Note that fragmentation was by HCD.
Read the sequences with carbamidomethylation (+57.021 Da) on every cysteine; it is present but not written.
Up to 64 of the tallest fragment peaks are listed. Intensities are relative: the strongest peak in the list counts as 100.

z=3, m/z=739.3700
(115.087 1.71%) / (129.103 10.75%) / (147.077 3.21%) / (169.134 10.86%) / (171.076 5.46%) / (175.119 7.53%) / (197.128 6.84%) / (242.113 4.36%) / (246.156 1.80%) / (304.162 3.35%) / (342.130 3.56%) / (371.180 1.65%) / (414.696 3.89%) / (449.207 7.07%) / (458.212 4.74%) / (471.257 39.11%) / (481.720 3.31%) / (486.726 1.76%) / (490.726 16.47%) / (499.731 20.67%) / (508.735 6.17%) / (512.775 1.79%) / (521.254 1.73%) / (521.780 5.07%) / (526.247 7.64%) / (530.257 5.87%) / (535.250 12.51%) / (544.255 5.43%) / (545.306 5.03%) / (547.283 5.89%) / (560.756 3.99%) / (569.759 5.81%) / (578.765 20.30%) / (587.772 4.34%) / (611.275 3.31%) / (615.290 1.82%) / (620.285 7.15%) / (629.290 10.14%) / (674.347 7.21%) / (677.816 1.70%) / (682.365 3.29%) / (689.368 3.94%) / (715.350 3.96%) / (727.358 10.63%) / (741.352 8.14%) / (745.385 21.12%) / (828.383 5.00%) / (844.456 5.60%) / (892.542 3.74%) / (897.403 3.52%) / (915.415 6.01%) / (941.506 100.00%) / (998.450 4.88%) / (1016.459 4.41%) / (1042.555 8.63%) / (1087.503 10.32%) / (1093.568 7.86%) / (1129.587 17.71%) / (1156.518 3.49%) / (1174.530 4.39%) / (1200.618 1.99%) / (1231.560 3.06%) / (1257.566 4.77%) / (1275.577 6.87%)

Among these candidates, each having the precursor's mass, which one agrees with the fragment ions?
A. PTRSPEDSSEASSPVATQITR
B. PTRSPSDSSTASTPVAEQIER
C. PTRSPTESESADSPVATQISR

B; PTRSPSDSSTASTPVAEQIER.

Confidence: 90%
Assigned peaks:
internal-PV-CO 169.134
y1 175.119
internal-PV 197.128
y2 304.162
b7^2 371.180
b8^2 414.696
b9-H2O^2 449.207
b9^2 458.212
y8^2 471.257
b10-H2O^2 499.731
b10^2 508.735
y9-H2O^2 512.775
y9^2 521.780
b11-H2O^2 535.250
b11^2 544.255
y4 545.306
b12-H2O^2 578.765
b12^2 587.772
b13-H2O^2 629.290
y5 674.347
b14-H2O^2 677.816
b15-H2O^2 727.358
b7 741.352
y6 745.385
b8 828.383
y7 844.456
b9-H2O 897.403
b9 915.415
y8 941.506
b10-H2O 998.450
b10 1016.459
y9 1042.555
b11 1087.503
y10 1129.587
b12-H2O 1156.518
b12 1174.530
y11 1200.618
b13-H2O 1257.566
b13 1275.577